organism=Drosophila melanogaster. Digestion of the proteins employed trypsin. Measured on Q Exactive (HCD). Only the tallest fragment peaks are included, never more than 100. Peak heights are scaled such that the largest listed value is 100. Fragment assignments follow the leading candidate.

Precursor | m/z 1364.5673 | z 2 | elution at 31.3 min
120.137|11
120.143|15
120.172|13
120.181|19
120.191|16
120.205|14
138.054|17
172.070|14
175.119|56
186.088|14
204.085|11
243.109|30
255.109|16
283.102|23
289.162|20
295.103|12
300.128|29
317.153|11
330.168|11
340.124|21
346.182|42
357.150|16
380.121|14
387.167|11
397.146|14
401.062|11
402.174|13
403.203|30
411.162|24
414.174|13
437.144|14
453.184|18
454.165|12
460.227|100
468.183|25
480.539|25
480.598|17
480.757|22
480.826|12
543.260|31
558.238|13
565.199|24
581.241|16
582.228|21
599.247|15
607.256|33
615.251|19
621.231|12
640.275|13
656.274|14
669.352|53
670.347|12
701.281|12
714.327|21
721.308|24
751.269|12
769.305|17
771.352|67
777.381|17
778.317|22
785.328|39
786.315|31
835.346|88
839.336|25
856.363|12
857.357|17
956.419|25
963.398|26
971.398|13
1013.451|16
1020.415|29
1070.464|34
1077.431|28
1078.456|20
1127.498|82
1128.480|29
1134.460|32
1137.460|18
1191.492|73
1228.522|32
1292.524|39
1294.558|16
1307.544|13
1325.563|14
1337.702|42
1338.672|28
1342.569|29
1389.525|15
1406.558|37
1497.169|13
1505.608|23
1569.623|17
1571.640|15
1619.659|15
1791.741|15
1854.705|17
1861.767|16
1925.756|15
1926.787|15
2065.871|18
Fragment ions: 175.12 -> y1, 289.16 -> y2, 346.18 -> y3, 403.20 -> y4, 460.23 -> y5, 607.26 -> y6, 721.31 -> y7, 778.32 -> y8, 835.35 -> y9, 963.40 -> y10, 1020.42 -> y11, 1077.43 -> y12, 1134.46 -> y13, 1191.49 -> y14, 1292.52 -> y15, 1406.56 -> y16, 1569.62 -> y17, 785.33 -> y17^2, 1925.76 -> y21, 172.07 -> b2, 300.13 -> b3, 357.15 -> b4, 414.17 -> b5, 599.25 -> b7, 656.27 -> b8, 543.26 -> y6-CH4SO, 714.33 -> y8-CH4SO, 956.42 -> y11-CH4SO, 1013.45 -> y12-CH4SO, 1070.46 -> y13-CH4SO, 1342.57 -> y16-CH4SO, 1389.53 -> y16-NH3, 2065.87 -> y23-CH4SO, 283.10 -> b3-NH3, 340.12 -> b4-NH3, 397.15 -> b5-NH3, 453.18 -> b6-H2O, 454.17 -> b6-NH3, 581.24 -> b7-H2O, 582.23 -> b7-NH3, 786.32 -> b9-NH3, 856.36 -> b10-H2O, 857.36 -> b10-NH3, 186.09 -> internal QG, 243.11 -> internal NQ
Interpretation: GNQGGGQGFAGNNYNTGGGGQGGNM[+15.9949]GGGNR
Probability correct: 99%
Modifications: oxidation on M25
Chemical formula: C105H158N42O43S
Monoisotopic mass: 2727.1189 Da
Error: +0.4 ppm
Intensity explained: 54%
Organism: Drosophila melanogaster